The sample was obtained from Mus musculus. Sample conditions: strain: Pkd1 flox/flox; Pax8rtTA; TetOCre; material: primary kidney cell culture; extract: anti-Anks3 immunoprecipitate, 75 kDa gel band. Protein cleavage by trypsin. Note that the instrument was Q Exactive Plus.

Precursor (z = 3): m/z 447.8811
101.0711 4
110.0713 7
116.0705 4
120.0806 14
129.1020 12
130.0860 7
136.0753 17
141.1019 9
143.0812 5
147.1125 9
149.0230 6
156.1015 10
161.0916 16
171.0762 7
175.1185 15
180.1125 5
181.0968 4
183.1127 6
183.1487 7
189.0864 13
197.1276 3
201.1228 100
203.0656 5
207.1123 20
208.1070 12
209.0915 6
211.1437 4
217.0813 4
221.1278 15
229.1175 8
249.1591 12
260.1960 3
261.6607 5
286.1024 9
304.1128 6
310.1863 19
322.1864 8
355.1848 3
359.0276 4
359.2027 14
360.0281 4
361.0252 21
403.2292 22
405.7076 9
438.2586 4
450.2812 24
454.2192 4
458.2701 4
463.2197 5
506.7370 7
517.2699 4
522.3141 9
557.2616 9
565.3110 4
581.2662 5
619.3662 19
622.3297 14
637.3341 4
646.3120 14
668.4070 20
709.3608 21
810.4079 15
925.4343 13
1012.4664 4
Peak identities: y1 +K 147.1125, y3 +FR 450.2812, y4 +D 565.3110, y5 +G 622.3297, y6 +S 709.3608, y6^2 355.1848, y7 +T 810.4079, y7^2 405.7076, y8 +D 925.4343, y8^2 463.2197, y9 +S 1012.4664, y9^2 506.7370, y10^2 +T 557.2616, b2 +DI 229.1175, y1-H2O 129.1020, y1-NH3 130.0860, y8-H2O^2 454.2192, a2 201.1228, TSD-H2O internal 286.1024, TSD internal 304.1128, Imm-F 120.0806
First choice: DITSDTSGDFRK
How sure: very strong, 99%
Modified residues: none | Theoretical neutral mass: 1340.6208 Da | Matched intensity: 43% | Bonds covered: 9 of 11 | Neutral mass: 1340.621 Da | Residues the ladder does not order: D1-I2, F10-R11